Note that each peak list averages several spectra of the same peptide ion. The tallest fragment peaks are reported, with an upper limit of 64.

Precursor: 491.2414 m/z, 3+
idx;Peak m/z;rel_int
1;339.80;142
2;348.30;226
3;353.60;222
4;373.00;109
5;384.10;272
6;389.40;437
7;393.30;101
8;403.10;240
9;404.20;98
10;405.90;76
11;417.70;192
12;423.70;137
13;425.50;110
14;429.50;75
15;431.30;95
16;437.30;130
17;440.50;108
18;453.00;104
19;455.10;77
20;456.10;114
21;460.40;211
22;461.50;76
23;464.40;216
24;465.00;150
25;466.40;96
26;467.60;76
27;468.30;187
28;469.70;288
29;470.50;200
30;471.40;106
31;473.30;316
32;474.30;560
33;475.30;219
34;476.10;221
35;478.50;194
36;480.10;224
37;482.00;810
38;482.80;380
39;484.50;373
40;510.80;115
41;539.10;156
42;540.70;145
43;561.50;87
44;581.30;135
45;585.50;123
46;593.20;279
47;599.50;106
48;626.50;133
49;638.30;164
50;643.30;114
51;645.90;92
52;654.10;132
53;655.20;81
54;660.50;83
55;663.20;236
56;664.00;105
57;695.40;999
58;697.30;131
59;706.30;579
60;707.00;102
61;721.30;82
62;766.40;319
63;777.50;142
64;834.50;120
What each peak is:
539.10  y5
638.30  y6
695.40  y7
348.30  y7++
766.40  y8
440.50  y9++
643.30  y12++
593.20  b5
706.30  b6
777.50  b7
389.40  b7++
834.50  b8
417.70  b8++
540.70  b10++
Call: VSDYQIAGVM[Oxidation]SGTK [very high]
Elemental formula: C62H102N16O23S
Intensity explained: 31%
Bonds covered: 7 of 13
Protein's organism: Schizosaccharomyces pombe

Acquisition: The analysed material came from Schizosaccharomyces pombe. Dissociation method: CID. MS2 resolution: low (0.5 m/z tolerance).